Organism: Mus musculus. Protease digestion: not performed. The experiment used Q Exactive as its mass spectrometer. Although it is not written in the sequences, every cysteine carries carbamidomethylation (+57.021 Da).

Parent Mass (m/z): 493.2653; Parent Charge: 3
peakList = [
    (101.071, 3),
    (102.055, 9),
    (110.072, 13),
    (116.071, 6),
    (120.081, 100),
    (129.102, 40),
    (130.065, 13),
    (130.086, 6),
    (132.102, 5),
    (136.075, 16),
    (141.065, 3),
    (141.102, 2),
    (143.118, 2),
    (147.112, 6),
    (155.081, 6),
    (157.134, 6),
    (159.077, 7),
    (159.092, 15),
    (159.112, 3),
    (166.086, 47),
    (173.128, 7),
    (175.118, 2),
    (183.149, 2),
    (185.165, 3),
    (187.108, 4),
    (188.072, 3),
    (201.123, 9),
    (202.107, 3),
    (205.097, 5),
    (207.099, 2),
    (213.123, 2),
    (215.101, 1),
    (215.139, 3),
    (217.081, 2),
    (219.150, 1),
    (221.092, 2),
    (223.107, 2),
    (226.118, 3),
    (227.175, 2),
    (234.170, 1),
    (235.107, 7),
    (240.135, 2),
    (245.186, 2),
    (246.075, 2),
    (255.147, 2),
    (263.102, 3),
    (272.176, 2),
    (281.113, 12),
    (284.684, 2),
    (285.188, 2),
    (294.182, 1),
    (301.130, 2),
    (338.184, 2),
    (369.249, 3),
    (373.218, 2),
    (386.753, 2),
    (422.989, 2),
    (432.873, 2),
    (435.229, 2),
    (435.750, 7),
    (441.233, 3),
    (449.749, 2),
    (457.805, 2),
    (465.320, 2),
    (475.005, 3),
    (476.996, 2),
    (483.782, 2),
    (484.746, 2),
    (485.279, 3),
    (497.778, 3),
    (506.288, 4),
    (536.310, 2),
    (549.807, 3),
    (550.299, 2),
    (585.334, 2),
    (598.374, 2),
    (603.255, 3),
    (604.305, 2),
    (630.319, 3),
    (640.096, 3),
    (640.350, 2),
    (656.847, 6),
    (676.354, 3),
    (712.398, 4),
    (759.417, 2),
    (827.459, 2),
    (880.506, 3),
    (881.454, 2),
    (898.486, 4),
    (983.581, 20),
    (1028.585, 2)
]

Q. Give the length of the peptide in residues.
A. 12 residues long.

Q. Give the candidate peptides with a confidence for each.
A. ERAKLNWLSVDF
Estimated probability: 99%

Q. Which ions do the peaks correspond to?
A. 102.06 (a(1)); 120.08 (immonium F); 159.09 (immonium W); 159.11 (int(SV-CO)); 166.09 (y(1)); 173.13 (int(LS-CO)); 187.11 (int(SV)); 201.12 (int(LS)); 215.10 (int(VD)); 263.10 (y(2)-H2O); 281.11 (y(2)); 301.13 (int(NW)); 441.23 (b(7)-NH3(2+)); 449.75 (b(7)(2+)); 485.28 (b(4)); 497.78 (b(8)-NH3(2+)); 506.29 (b(8)(2+)); 549.81 (b(9)(2+)); 598.37 (b(5)); 656.85 (b(11)(2+)); 712.40 (b(6)); 881.45 (b(7)-NH3); 898.49 (b(7))

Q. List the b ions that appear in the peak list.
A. b4, b5, b6, b7, b8, b9 and b11.

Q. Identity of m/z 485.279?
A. You are looking at b(4) at m/z 485.279, which corresponds to the first 4 residues (ERAK), charge 1+.

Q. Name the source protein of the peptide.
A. Prostaglandin E synthase 3 (Ptges3, Q9R0Q7), residues 92 to 103.